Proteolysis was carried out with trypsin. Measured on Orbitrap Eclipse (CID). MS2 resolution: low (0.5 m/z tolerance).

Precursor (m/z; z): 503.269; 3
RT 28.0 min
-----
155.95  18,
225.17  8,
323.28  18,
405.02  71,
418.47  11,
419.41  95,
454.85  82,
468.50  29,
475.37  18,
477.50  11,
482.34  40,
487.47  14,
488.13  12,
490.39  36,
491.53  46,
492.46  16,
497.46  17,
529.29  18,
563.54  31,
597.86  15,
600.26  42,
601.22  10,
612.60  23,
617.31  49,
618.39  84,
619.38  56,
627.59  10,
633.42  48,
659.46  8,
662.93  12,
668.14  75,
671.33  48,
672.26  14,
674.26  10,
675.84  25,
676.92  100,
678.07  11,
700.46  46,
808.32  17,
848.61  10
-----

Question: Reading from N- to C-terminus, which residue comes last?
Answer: H (histidine).

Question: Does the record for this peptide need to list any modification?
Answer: Yes. Modification list: a TMTpro tag on the N-terminus.

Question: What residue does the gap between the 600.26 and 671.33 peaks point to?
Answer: Delta = 71.07; match: alanine (A) (residue mass 71.04).

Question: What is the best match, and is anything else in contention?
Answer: [+304.2071]-IGPQHAATNASH (99%)

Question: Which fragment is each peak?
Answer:
b11++ 676.92
b5++ 419.41
b6++ 454.85
y8++ 405.02
b10++ 633.42
y7 671.33
b4 700.46
y6 600.26
b7++ 490.39
y5 529.29
y1 155.95
b2 475.37
parent-H2O+++ 497.46
y8 808.32
b9++ 597.86
y7 isotope 672.26
y6 isotope 601.22
y2-H2O 225.17